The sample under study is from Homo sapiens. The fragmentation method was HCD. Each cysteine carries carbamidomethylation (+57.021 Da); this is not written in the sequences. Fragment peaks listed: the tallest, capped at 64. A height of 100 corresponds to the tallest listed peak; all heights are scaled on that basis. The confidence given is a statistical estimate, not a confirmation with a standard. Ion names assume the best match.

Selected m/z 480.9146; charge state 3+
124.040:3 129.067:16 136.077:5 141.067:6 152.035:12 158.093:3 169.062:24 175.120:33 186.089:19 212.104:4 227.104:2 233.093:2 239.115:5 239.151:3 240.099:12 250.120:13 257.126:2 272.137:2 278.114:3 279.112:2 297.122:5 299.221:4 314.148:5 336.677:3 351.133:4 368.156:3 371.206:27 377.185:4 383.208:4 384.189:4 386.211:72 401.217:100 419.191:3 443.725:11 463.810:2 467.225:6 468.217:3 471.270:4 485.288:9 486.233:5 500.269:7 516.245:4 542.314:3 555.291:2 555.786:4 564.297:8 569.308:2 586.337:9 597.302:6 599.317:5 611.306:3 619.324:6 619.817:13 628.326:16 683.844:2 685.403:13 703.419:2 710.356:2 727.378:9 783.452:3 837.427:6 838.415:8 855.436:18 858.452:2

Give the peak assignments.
[(175.120, "y1"), (401.217, "y3"), (516.245, "y4"), (336.677, "y5(2+)"), (386.211, "y6(2+)"), (443.725, "y7(2+)"), (500.269, "y8(2+)"), (564.297, "y9(2+)"), (628.326, "y10(2+)"), (186.089, "b2"), (314.148, "b3"), (555.291, "b5"), (383.208, "y3-H2O"), (384.189, "y3-NH3"), (555.786, "y9-NH3(2+)"), (619.324, "y10-H2O(2+)"), (619.817, "y10-NH3(2+)"), (683.844, "y11-NH3(2+)"), (169.062, "b2-NH3"), (297.122, "b3-NH3"), (158.093, "a2"), (227.104, "int. PE"), (257.126, "int. QQ"), (272.137, "int. RD"), (371.206, "int. DVR"), (486.233, "int. DVRD")]

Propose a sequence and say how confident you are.
GQQQLDVRDPER, 99%

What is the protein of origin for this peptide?
Heat shock protein beta-9 (HSPB9, Q9BQS6), residues 81 to 92.

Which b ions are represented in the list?
b2, b3 and b5.

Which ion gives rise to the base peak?
m/z 401.217 represents y3, namely the last 3 residues (PER), charge 1+.